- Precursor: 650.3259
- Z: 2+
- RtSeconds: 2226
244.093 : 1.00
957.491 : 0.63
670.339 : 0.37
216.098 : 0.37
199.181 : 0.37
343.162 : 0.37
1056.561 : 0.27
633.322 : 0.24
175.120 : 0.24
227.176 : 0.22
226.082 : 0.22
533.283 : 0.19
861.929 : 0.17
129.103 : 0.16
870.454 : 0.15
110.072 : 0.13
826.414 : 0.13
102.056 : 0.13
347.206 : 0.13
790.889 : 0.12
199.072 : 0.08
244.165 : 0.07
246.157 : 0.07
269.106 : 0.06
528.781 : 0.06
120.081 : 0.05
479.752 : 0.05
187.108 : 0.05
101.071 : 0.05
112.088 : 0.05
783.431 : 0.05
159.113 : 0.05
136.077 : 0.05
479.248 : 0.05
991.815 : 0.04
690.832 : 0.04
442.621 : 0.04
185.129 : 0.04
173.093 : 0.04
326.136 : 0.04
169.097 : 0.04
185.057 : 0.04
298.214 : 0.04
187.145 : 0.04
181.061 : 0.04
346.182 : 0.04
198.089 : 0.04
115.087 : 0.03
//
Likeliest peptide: NEVSSIHWATR, probability 99%
Mass error: +0.4 ppm
Backbone bonds with an ion: 8 of 10
Taxon: Paracoccus denitrificans
Residues the ladder does not order: N1-E2, A9-T10
Ions assigned: 102.056 is imm(E); 110.072 is imm(H); 112.088 is imm(R-NH3); 159.113 is int. VS-CO; 169.097 is int. VS-H2O; 173.093 is int. AT; 175.120 is y1; 187.108 is int. VS; 216.098 is a2; 226.082 is b2-H2O; 244.093 is b2; 326.136 is b3-NH3; 343.162 is b3; 347.206 is y3; 479.248 is y8²⁺; 479.752 is y8²⁺ M+1; 528.781 is y9²⁺; 533.283 is y4; 670.339 is y5; 783.431 is y6; 870.454 is y7; 957.491 is y8; 1056.561 is y9

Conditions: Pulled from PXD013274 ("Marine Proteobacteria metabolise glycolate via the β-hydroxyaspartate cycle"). The analysed material came from Paracoccus denitrificans PD1222. The sample: strain: PD1222; material: cells; time: mid-exponential phase; extract: SDS lysate, tryptic peptides (SP3). Proteolysis was carried out with trypsin. Recorded on Q Exactive.